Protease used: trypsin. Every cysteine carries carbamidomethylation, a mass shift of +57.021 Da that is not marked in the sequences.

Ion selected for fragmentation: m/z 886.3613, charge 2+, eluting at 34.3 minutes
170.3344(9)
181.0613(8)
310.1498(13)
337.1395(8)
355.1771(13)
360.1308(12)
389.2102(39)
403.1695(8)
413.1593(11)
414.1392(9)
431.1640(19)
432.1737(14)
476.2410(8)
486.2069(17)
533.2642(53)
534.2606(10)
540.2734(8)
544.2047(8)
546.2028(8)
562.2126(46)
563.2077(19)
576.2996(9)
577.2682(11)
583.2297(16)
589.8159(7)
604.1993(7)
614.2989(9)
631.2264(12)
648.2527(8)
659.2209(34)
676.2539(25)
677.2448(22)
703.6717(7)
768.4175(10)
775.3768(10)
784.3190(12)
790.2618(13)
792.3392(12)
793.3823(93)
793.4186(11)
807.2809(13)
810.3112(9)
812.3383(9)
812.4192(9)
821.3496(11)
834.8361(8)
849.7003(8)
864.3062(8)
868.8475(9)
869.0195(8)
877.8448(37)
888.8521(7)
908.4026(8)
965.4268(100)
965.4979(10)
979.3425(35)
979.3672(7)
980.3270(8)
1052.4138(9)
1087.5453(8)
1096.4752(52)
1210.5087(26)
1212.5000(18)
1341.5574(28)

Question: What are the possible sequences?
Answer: MGGGGAMNMGDPYGSGGQK - very strong, 99%

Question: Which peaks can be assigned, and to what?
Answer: b5+ 360.1308; y4+ 389.2102; b6-H2O+ 413.1593; b6+ 431.1640; y5+ 476.2410; y6+ 533.2642; b7-H2O+ 544.2047; b7+ 562.2126; a8+ 648.2527; b8-NH3+ 659.2209; b8+ 676.2539; y8-H2O+ 775.3768; b9-NH3+ 790.2618; y17++ 792.3392; y8+ 793.3823; b9+ 807.2809; y18-NH3++ 812.3383; b10+ 864.3062; parent-NH3++ 877.8448; y9+ 908.4026; y10+ 965.4268; b11+ 979.3425; y11+ 1096.4752; y12+ 1210.5087; y13+ 1341.5574

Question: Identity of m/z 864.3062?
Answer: The ion b10+ gives the peak at m/z 864.3062; it corresponds to the first 10 residues (MGGGGAMNMG), charge 1+.

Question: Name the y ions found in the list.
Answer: y4, y5, y6, y8, y9, y10, y11, y12, y13 and y17.

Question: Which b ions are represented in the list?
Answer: b5, b6, b7, b8, b9, b10 and b11.